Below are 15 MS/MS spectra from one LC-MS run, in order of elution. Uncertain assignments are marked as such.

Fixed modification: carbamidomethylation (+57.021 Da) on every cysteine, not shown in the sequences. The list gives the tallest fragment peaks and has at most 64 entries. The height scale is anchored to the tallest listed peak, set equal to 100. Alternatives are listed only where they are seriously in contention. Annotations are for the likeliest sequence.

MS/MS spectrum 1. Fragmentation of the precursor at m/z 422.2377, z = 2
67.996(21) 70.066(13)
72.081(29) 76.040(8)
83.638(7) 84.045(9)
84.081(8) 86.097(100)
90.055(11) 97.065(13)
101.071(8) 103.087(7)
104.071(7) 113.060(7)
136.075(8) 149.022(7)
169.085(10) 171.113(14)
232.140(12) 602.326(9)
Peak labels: nothing assigned
Likeliest peptide: unknown

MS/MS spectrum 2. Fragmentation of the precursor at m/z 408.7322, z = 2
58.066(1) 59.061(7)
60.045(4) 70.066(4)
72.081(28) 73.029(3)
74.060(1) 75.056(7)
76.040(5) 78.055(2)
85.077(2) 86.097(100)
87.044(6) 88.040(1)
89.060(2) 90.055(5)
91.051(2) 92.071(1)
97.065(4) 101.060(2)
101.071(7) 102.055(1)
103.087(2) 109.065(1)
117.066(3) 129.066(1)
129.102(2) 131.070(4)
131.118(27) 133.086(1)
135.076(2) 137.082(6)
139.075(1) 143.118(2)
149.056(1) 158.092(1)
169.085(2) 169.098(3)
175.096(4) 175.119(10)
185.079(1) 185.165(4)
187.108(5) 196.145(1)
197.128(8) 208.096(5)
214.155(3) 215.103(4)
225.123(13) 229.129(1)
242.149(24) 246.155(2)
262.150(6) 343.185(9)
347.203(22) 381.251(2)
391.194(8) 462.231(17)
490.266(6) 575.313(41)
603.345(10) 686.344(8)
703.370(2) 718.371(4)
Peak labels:
mz,ion
175.119,y1
246.155,y2
347.203,y3
462.231,y4
575.313,y5
703.370,y6
242.149,b2
158.092,y1-NH3
229.129,y2-NH3
686.344,y6-NH3
343.185,y6-H2O(2+)
225.123,b2-NH3
214.155,a2
74.060,imm T
86.097,imm L/I
88.040,imm D
101.071,imm Q
Likeliest peptide: LQIDTAR
Estimated probability: 95%
Other candidates: none
Formula: C34H61N11O12
Calculated monoisotopic mass: 815.4501 Da
Precursor mass error: -0.3 ppm
Share of listed intensity explained: 55%
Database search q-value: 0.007
Order not fixed by the main ion series: none

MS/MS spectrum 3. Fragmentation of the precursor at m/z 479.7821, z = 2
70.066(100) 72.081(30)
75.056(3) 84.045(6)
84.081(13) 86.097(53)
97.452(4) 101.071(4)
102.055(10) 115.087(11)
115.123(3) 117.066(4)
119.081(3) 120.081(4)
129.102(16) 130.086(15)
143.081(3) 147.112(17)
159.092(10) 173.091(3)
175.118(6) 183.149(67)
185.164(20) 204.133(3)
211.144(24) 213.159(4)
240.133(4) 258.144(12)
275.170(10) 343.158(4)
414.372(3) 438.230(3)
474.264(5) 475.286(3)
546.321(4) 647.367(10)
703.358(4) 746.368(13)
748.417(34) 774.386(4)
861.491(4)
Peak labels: nothing assigned
Likeliest peptide: not identified

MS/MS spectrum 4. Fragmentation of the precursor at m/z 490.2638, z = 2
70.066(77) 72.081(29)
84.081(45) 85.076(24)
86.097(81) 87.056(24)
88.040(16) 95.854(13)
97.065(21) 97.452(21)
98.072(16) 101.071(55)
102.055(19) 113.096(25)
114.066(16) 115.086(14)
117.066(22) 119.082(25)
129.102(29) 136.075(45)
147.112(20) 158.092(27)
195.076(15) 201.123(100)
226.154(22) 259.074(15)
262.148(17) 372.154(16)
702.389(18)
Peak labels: nothing assigned
Likeliest peptide: none found

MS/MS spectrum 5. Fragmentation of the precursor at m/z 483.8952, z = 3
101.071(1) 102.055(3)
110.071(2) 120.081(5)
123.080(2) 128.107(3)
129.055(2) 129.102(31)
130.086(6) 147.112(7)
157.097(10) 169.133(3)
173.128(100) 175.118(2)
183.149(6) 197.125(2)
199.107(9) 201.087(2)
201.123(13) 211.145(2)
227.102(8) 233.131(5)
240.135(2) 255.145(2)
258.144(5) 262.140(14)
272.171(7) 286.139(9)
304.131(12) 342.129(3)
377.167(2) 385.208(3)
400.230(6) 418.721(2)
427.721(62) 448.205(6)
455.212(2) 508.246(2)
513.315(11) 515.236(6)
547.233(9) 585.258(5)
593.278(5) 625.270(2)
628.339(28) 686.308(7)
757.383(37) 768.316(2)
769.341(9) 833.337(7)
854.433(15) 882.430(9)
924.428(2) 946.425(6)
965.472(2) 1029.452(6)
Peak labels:
mz,ion
147.112,y1
262.140,y2
377.167,y3
448.205,y4
585.258,y5
686.308,y6
833.337,y7
946.425,y8
547.233,y9(2+)
625.270,y11(2+)
201.123,b2
258.144,b3
129.102,y1-H2O
130.086,y1-NH3
769.341,y7-CH4SO
882.430,y8-CH4SO
515.236,y9-CH4SO(2+)
593.278,y11-CH4SO(2+)
240.135,b3-H2O
173.128,a2
304.131,internal GVM[Oxidation]
110.071,imm H
Likeliest peptide: SLGVM[Oxidation]IM[Oxidation]THADDK
Estimated probability: 99%
Other candidates: none
Formula: C59H100N16O22S2
Calculated monoisotopic mass: 1448.6640 Da
Precursor mass error: -0.1 ppm
Share of listed intensity explained: 50%
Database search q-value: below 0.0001
Order not fixed by the main ion series: S1-L2

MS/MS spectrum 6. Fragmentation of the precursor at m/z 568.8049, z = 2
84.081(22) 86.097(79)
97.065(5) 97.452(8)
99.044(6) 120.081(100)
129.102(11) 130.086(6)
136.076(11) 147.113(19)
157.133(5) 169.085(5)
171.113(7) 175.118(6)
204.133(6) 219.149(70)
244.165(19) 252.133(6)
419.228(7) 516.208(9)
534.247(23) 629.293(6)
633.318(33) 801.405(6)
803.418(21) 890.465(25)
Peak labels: nothing assigned
Likeliest peptide: no confident match

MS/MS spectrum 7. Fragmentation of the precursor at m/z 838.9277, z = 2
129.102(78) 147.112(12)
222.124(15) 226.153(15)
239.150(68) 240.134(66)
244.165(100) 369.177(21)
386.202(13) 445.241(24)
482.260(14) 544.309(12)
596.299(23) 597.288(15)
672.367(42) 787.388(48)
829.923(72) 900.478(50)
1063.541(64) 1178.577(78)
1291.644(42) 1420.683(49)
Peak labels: nothing assigned
Likeliest peptide: unassigned

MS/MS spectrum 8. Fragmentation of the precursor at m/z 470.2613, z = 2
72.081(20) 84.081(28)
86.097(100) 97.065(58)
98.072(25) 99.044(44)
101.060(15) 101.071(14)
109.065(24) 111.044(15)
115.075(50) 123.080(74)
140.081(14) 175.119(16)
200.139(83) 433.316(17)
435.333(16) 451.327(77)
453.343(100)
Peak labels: nothing assigned
Likeliest peptide: unassigned

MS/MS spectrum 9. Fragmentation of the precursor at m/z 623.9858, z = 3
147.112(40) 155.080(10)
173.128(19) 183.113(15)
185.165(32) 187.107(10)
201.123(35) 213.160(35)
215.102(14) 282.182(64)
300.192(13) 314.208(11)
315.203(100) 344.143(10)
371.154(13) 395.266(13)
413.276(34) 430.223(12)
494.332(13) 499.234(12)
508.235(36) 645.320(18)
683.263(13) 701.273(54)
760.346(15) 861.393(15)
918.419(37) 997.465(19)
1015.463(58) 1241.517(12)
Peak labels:
mz,ion
147.112,y1
315.203,y3
430.223,y4
645.320,y6
760.346,y7
861.393,y8
918.419,y9
1015.463,y10
508.235,y10(2+)
201.123,b2
300.192,b3
413.276,b4
997.465,y10-H2O
499.234,y10-H2O(2+)
1241.517,y12-H2O
183.113,b2-H2O
282.182,b3-H2O
395.266,b4-H2O
494.332,b5-H2O
173.128,a2
155.080,internal PG
185.165,internal VL-CO
187.107,internal VD-CO
213.160,internal VL
215.102,internal VD
314.208,internal TVL
344.143,internal VDE
371.154,internal PGTD
Likeliest peptide: VTVLVVDEPGTDNTDPAK
Estimated probability: 99%
Other candidates: none
Formula: C80H132N20O31
Calculated monoisotopic mass: 1868.9367 Da
Precursor mass error: -0.6 ppm
Share of listed intensity explained: 91%
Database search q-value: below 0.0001
Order not fixed by the main ion series: V1-T2, V5-E8, N13-T14, P16-A17

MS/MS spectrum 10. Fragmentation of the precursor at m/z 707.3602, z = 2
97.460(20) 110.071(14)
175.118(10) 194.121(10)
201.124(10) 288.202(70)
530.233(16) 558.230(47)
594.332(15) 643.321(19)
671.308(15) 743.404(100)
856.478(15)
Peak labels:
mz,ion
175.118,y1
288.202,y2
743.404,y7
856.478,y8
594.332,y11(2+)
558.230,b5
671.308,b6
643.321,y12-NH3(2+)
530.233,a5
110.071,imm H
Likeliest peptide: [Gln->pyro-Glu]-QDPPHIPTAADIR
Estimated probability: 90%
Other candidates: none
Formula: C62H96N18O20
Calculated monoisotopic mass: 1412.7048 Da
Precursor mass error: +0.7 ppm
Share of listed intensity explained: 89%
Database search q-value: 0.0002
Order not fixed by the main ion series: Q1-D2, P3-H5, P7-D11

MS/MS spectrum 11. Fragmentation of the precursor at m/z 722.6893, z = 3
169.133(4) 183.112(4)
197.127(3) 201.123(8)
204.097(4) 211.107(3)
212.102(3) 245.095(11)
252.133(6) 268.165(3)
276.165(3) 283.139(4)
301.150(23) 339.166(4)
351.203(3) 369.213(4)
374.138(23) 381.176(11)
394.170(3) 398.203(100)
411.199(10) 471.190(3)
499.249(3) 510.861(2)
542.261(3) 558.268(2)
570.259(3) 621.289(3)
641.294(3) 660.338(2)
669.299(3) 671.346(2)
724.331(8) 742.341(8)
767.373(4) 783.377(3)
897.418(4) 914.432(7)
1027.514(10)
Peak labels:
mz,ion
204.097,y2
301.150,y3
398.203,y4
499.249,y5
767.373,b7
914.432,b8
1027.514,b9
283.139,y3-H2O
381.176,y4-NH3
211.107,b2-H2O
339.166,b3-H2O
621.289,b6-H2O
897.418,b8-NH3
201.123,a2
169.133,internal PV-CO
197.127,internal PV
212.102,internal PN
245.095,internal PM[Oxidation]
252.133,internal PPG
268.165,internal PVA
369.213,internal PVAT
374.138,internal PM[Oxidation]E
411.199,internal QPNA
471.190,internal PM[Oxidation]EP
558.268,internal PNAQF
570.259,internal PM[Oxidation]EPV
641.294,internal PM[Oxidation]EPVA
671.346,internal PNAQFL
Likeliest peptide: EVQPNAQFLPM[Oxidation]EPVATPPGQ
Estimated probability: 90%
Other candidates: none
Formula: C96H148N24O31S
Calculated monoisotopic mass: 2165.0463 Da
Precursor mass error: -0.1 ppm
Share of listed intensity explained: 86%
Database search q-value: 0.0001
Order not fixed by the main ion series: E1-Q7, P10-A15, G19-Q20

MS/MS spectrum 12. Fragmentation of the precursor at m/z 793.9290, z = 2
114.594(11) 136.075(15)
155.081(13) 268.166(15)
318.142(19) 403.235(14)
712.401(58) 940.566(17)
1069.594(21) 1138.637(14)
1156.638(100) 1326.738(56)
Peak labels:
mz,ion
940.566,y8
1069.594,y9
1156.638,y10
1326.738,y12
712.401,y13(2+)
318.142,b3
1138.637,y10-H2O
155.081,internal PG
268.166,internal PGL
136.075,imm Y
Likeliest peptide: YPGLSESTIHTLLR
Estimated probability: 90%
Other candidates: none
Formula: C71H115N19O22
Calculated monoisotopic mass: 1585.8464 Da
Precursor mass error: -1.9 ppm
Share of listed intensity explained: 93%
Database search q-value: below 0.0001
Order not fixed by the main ion series: S7-R14

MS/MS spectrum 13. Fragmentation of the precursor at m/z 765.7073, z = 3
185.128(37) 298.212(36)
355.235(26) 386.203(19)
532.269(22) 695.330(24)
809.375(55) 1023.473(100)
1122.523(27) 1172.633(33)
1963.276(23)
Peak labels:
mz,ion
532.269,y4
695.330,y5
809.375,y6
1023.473,y8
1122.523,y9
185.128,b2
298.212,b3
386.203,y3-H2O
355.235,internal AIVA
Likeliest peptide: LAIVAGGDDFDVVDVNYQEQK
Estimated probability: 90%
Other candidates: none
Formula: C101H155N25O36
Calculated monoisotopic mass: 2294.1067 Da
Precursor mass error: -2.9 ppm
Share of listed intensity explained: 86%
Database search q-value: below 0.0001
Order not fixed by the main ion series: L1-A2, V4-V12, D14-V15, Q18-K21

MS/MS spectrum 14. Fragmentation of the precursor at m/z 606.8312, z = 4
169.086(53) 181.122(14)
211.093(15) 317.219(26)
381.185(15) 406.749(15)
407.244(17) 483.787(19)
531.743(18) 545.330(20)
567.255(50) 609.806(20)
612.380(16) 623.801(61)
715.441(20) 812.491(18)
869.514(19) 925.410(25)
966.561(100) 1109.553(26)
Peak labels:
mz,ion
317.219,y3
545.330,y5
715.441,y7
812.491,y8
406.749,y8(2+)
869.514,y9
966.561,y10
483.787,y10(2+)
1109.553,b10
623.801,b11(2+)
Likeliest peptide: IADWSHITNAHLVPGPGIIDGLK
Estimated probability: 90%
Other candidates: none
Formula: C111H174N30O31
Calculated monoisotopic mass: 2423.2961 Da
Precursor mass error: -0.2 ppm
Share of listed intensity explained: 57%
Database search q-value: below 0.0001
Order not fixed by the main ion series: I1-A10, L12-V13, G17-I18, I19-D20, G21-K23

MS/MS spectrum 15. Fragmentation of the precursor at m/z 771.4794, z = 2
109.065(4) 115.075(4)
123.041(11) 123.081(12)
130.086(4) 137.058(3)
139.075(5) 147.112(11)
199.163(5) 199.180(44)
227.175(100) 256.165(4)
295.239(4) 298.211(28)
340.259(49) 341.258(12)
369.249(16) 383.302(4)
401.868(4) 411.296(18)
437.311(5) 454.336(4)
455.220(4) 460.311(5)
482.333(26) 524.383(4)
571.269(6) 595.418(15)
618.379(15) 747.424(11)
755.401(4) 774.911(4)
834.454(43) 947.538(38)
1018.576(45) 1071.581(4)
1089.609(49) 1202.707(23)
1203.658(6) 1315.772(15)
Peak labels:
mz,ion
147.112,y1
460.311,y4
618.379,y6
747.424,y7
834.454,y8
947.538,y9
1018.576,y10
1089.609,y11
1202.707,y12
1315.772,y13
227.175,b2
340.259,b3
524.383,b5
595.418,b6
130.086,y1-NH3
199.180,a2
256.165,internal LAA
298.211,internal LLA
369.249,internal LLAA
411.296,internal LLLA
Likeliest peptide: ILLLAALSEGTTLVK
Estimated probability: 99%
Other candidates: none
Formula: C71H128N16O21
Calculated monoisotopic mass: 1540.9440 Da
Precursor mass error: +0.2 ppm
Share of listed intensity explained: 80%
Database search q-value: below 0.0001
Order not fixed by the main ion series: G10-T11, T12-V14

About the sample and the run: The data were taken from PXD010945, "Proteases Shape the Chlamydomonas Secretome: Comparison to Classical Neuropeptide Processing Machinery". Organism of origin: Chlamydomonas reinhardtii. Experimental condition: material: soluble secretome of mating gametes; extract: SDS-PAGE gel slice, tryptic digest. Proteolytic enzyme: trypsin. What were the spectra measured on? Orbitrap Fusion.